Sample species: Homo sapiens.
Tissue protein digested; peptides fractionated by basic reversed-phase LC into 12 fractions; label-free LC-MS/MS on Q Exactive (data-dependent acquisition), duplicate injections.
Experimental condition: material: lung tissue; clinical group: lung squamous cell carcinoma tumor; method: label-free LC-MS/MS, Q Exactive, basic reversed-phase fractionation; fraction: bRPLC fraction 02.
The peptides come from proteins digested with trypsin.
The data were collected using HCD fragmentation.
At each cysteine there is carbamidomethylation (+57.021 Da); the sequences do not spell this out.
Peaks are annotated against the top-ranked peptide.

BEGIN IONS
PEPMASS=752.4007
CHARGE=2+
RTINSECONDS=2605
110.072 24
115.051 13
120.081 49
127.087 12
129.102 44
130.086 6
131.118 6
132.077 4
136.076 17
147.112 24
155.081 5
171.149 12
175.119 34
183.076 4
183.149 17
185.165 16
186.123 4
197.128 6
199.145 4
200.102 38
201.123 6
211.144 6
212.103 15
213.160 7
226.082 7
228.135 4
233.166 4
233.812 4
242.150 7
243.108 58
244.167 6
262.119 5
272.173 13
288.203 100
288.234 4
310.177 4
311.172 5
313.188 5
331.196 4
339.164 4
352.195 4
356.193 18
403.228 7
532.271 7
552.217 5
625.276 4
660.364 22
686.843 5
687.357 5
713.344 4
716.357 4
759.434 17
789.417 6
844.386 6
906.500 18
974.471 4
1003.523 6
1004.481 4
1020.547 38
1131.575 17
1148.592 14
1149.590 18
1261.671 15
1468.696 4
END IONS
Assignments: 175.119 y1; 288.203 y2; 403.228 y3; 532.271 y4; 660.364 y5; 759.434 y6; 906.500 y7; 1020.547 y8; 1148.592 y9; 1261.671 y10; 115.051 b1; 243.108 b2; 356.193 b3; 1003.523 y8-NH3; 1131.575 y9-NH3; 226.082 b2-NH3; 339.164 b3-NH3; 242.150 QL internal; 262.119 NF internal; 120.081 F immonium; 1149.590 y9 M+1
Assignment: [Carbamyl]-AQLQNFVKEDLR (confidence 0.99)
Mods: carbamylation on the N-terminus | Elemental formula: C65H106N20O21 | Calculated monoisotopic mass: 1502.7841 Da | Error: +1.8 ppm | Matched intensity: 55% | Cleavages seen: 11 of 11 | Neutral mass: 1502.787 Da | Stretches of unproven order: none